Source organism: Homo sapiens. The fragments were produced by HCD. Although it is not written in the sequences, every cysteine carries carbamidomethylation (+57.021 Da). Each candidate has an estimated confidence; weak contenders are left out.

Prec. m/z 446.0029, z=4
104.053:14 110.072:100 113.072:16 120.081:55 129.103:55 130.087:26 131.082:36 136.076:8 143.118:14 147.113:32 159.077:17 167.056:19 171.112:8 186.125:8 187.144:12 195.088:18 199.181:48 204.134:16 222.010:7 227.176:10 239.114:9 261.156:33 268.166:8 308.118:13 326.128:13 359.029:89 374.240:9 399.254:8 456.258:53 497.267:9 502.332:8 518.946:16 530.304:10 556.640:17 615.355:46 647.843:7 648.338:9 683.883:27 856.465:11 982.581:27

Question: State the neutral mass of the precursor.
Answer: In daltons, 1779.982, from (m/z − 1.00728) × 4.

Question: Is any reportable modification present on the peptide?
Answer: No.

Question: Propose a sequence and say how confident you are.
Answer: ILGMHGIFDRPVAIGGK
Assignment confidence: high
Runners-up: none found

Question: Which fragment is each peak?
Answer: 110.072 Imm-H, 120.081 Imm-F, 129.103 y1-18, 456.258 y13^3+, 199.181 a2, 615.355 y12^2+, 131.082 y3^2+, 261.156 y3, 147.113 y1, 683.883 y13^2+, 130.087 y1-17, 195.088 int(HG), 556.640 y16^3+, 204.134 y2, 518.946 y15^3+, 104.053 Imm-M, 143.118 int(LG-28), 326.128 int(GMH), 530.304 y10^2+, 227.176 b2, 374.240 y4, 186.125 y2-18, 171.112 int(LG), 268.166 int(PVA), 399.254 y8^2+